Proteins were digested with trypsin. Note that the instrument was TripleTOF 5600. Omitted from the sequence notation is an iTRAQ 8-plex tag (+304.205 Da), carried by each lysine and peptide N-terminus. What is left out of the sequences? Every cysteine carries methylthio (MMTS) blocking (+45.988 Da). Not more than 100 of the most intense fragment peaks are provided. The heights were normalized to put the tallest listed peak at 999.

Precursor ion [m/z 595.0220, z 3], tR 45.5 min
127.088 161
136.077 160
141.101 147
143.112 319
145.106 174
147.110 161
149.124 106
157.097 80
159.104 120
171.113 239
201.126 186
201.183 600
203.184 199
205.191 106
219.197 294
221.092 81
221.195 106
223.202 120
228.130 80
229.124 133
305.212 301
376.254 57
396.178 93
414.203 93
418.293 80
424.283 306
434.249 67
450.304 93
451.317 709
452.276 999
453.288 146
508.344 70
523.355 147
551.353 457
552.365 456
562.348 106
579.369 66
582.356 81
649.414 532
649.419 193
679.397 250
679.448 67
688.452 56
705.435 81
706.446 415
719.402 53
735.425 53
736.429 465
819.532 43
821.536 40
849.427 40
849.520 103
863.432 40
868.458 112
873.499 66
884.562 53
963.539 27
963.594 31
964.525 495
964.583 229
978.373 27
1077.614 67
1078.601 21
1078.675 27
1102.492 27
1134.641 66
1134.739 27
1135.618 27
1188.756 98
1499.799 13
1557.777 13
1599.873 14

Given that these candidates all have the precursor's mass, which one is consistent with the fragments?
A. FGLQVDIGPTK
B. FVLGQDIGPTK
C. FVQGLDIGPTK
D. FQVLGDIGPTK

Option C: FVQGLDIGPTK.

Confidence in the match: high, 99%
Peak annotations:
171.113: internal-GL
305.212: whole tag
424.283: a1
451.317: y1
452.276: b1
523.355: a2
551.353: b2
552.365: y2
649.419: y3
679.397: b3
706.446: y4
719.402: b4-NH3
736.429: b4
819.532: y5
849.520: b5
964.525: b6
1077.614: b7
1134.641: b8